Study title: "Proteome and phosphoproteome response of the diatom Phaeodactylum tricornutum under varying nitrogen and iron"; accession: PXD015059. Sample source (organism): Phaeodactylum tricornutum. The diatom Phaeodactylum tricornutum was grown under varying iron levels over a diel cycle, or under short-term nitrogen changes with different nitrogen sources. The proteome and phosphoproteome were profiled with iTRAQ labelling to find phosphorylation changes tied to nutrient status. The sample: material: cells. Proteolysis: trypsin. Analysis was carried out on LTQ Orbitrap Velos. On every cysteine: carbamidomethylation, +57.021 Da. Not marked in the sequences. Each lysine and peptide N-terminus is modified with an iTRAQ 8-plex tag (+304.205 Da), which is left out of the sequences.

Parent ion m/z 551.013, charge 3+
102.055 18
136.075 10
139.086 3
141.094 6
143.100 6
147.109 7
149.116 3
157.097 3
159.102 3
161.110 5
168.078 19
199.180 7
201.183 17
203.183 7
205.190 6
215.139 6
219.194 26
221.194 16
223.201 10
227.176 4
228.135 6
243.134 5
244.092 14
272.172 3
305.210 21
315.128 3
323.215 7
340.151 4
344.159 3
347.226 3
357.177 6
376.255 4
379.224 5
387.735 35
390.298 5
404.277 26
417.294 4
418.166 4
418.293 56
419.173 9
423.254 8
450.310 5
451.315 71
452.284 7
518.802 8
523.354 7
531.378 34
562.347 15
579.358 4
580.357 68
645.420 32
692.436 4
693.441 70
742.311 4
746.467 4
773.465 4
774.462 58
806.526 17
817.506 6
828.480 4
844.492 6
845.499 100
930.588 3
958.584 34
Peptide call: IINEAILEK
Est. probability: 0.99
PTMs: only the fixed ones; Intensity explained: 69%; Cleavages seen: 8 of 8; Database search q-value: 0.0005; Source protein: Cytidyltransferase-like domain-containing protein (PHATRDRAFT_48302, B7G6N9); Location: 88-96; Species: Phaeodactylum tricornutum; Neutral mass: 1650.017 Da; Order not shown by the fragments: none
Fragment matches:
m/z 102.055: imm. E
m/z 199.180: int(IL-CO)
m/z 215.139: int(LE-CO)
m/z 227.176: int(IL)
m/z 228.135: int(IN)
m/z 243.134: int(LE)
m/z 244.092: int(NE)
m/z 305.210: whole tag
m/z 315.128: int(NEA)
m/z 347.226: y3++
m/z 357.177: int(INE)
m/z 390.298: a1
m/z 418.293: b1
m/z 451.315: y1
m/z 531.378: b2
m/z 562.347: y2-H2O
m/z 580.357: y2
m/z 645.420: b3
m/z 693.441: y3
m/z 746.467: a4
m/z 774.462: b4
m/z 806.526: y4
m/z 817.506: a5
m/z 828.480: b5-NH3
m/z 845.499: b5
m/z 930.588: a6
m/z 958.584: b6